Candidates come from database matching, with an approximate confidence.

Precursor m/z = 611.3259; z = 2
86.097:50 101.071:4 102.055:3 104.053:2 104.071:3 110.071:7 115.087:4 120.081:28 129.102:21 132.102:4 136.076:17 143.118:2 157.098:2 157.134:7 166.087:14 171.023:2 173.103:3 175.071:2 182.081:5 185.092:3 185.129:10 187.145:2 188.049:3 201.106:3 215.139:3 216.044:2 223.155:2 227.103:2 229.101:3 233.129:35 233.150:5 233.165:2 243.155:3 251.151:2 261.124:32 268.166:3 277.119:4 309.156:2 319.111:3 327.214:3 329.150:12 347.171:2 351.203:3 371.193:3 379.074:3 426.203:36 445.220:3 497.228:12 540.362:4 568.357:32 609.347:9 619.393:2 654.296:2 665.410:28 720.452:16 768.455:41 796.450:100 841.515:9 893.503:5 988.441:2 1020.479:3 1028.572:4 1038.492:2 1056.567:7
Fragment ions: y1 +F (166.087), y2 +Y (329.150), y3 +P (426.203), y5 +PM (654.296), b3 +VAR (327.214), b5 +IQ (568.357), b6 +P (665.410), b7 +M (796.450), b8 +P (893.503), b9 +Y (1056.567), a2 (143.118), a5 (540.362), a7 (768.455), a9 (1028.572), internal PM-CO (201.106), internal PM (229.101), internal PY-CO (233.129), internal PY (261.124), Imm-L/I (86.097), Imm-Q (101.071), Imm-M (104.053), Imm-F (120.081), Imm-Y (136.076)
Plausible peptides:
* VARIQPMPYF - 0.99
Molecular formula: C58H88N14O13S
Error: -0.3 ppm
Backbone bonds with an ion: 6 of 9
Species: Homo sapiens
Order not fixed by the main ion series: V1-R3, I4-Q5

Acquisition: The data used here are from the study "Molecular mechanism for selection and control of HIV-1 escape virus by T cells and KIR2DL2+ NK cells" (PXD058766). Species listed for the study: Homo sapiens and Human immunodeficiency virus 1. Digestion: none; peptides measured without protease treatment. Data were collected on Q Exactive HF.